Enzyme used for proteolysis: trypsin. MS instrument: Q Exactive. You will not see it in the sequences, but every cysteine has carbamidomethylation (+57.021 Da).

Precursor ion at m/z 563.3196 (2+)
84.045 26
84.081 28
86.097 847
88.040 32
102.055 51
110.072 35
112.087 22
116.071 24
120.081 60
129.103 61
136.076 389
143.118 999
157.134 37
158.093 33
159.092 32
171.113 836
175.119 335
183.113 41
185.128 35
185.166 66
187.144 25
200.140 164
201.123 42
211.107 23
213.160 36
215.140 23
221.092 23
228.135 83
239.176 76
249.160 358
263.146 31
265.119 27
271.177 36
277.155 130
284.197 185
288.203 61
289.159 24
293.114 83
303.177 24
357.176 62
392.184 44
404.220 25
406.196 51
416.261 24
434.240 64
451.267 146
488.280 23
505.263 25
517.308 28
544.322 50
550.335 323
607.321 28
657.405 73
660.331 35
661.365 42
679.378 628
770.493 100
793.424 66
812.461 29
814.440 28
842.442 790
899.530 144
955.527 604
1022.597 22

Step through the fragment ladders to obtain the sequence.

The neutral mass of the precursor (m/z 563.3196, 2+) is 1124.625 Da.

From a start of water plus a proton (19.018), the y ions read from the C-terminal end:
y1 175.119: +156.101 = R
y2 288.203: +113.084 = L/I
y3 451.267: +163.064 = Y
y4 550.335: +99.068 = V
y5 679.378: +129.043 = E
y6 842.442: +163.064 = Y
y7 955.527: +113.085 = L/I
End of the y ladder to MH+: 170.10 = a mass that would fit A + V, or G + L/I

The b ions, taken from the N-terminus, build up from a proton (1.007):
b2 171.113: +170.106 = a mass that would fit A + V, or G + L/I
b3 284.197: +113.084 = L/I

Together the steps give [gap 170.106]LYEVYLR, with each open stretch written as its mass. L stands for leucine or isoleucine, which have the same mass.

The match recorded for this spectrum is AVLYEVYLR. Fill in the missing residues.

- AV: calculated 170.106, observed 170.106
The peptide's calculated mass is 1124.623 Da.

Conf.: 99%
Ion assignments: 143.12 is a2, 86.10 is immonium L/I, 171.11 is b2, 842.44 is y6, 679.38 is y5, 955.53 is y7, 136.08 is immonium Y, 249.16 is LY-CO internal, 175.12 is y1, 550.34 is y4, 284.20 is b3, 451.27 is y3, 277.16 is LY internal, 293.11 is YE internal, 185.17 is VL-CO internal, 434.24 is y3-NH3, 288.20 is y2, 406.20 is LYE internal, 102.06 is immonium E, 392.18 is YEV internal, 661.37 is y5-H2O, 213.16 is VL internal, 271.18 is y2-NH3, 158.09 is y1-NH3, 265.12 is YE-CO internal, 84.05 is immonium E-H2O, 505.26 is VLYE internal, 112.09 is immonium R-NH3